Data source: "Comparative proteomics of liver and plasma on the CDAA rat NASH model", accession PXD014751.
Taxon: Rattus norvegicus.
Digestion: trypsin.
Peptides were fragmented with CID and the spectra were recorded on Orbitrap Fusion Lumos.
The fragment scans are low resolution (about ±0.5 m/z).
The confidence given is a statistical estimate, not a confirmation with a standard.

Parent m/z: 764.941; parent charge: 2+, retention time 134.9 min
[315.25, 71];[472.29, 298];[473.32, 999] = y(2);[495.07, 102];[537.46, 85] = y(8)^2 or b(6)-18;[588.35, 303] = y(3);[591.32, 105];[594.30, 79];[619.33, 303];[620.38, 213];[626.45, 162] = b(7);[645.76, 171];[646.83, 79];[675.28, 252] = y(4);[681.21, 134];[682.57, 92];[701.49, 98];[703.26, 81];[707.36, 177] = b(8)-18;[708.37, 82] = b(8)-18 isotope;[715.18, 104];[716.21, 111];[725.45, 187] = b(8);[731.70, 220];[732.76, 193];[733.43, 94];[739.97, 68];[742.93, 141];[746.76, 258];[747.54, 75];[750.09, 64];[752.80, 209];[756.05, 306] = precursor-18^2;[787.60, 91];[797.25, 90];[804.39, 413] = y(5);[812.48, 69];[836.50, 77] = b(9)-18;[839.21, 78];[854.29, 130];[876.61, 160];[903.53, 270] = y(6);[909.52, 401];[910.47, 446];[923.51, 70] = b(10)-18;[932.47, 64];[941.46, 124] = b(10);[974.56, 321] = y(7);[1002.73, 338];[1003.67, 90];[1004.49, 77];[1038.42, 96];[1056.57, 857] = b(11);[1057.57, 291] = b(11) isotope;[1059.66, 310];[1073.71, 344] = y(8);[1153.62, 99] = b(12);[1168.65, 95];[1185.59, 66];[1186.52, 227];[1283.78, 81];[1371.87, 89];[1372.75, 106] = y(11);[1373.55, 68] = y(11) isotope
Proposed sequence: VGISVVAVESDPK[TMT6plex] (prob. 99%)
Calculated monoisotopic mass: 1527.8711 Da
Bond coverage: 9 of 12
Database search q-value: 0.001
Species: Rattus norvegicus
Measured neutral mass: 1527.867 Da